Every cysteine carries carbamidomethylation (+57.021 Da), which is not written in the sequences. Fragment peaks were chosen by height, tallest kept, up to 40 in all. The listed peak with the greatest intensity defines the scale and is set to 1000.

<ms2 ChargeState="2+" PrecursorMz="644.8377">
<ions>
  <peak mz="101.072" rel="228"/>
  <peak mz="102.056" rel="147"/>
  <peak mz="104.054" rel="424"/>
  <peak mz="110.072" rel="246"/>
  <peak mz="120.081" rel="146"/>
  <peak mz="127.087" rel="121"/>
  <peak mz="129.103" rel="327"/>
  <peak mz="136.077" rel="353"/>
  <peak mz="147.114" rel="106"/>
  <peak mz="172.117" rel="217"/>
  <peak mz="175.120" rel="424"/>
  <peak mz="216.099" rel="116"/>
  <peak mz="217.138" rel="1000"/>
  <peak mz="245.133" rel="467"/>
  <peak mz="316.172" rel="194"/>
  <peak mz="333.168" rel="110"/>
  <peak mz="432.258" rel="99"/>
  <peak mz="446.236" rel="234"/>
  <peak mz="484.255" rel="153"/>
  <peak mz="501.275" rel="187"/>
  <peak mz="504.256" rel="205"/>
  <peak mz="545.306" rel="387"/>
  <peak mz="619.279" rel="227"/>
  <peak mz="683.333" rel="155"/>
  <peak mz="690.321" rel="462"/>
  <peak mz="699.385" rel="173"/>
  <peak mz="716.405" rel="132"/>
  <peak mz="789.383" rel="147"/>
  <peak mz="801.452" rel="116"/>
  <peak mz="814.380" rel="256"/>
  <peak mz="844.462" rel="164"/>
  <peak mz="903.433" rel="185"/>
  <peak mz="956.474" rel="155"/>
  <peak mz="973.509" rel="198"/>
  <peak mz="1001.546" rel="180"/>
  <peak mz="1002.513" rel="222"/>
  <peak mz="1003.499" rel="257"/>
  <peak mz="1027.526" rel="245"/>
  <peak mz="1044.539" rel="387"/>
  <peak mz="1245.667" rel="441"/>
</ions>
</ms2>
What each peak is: 101.072 [imm. Q]; 102.056 [imm. E]; 104.054 [imm. M]; 175.120 [y(1)]; 217.138 [a(2)]; 245.133 [b(2)]; 316.172 [b(3)]; 446.236 [y(4)]; 545.306 [y(5)]; 699.385 [y(6)-NH3]; 716.405 [y(6)]; 844.462 [y(7)]; 956.474 [y(8)-NH3]; 973.509 [y(8)]; 1027.526 [y(9)-NH3]; 1044.539 [y(9)]
Suggested sequence: MLAEQK[Carbamyl]VEAAR
Probability correct: 0.90
Explained intensity: 50%; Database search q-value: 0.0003; Order taken from the database: M1-L2, E8-A10

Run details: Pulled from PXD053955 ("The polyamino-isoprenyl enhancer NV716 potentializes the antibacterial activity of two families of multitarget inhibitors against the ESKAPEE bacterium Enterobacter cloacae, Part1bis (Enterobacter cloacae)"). Sample from Enterobacter cloacae. The sample: strain: ATCC 23355; material: cell lysate; extract: streptavidin enrichment of click-labelled proteins. The proteins were cleaved with trypsin. Tandem mass spectra were obtained on Q Exactive Plus. The software merged each recognised isotope cluster into one peak at charge 1.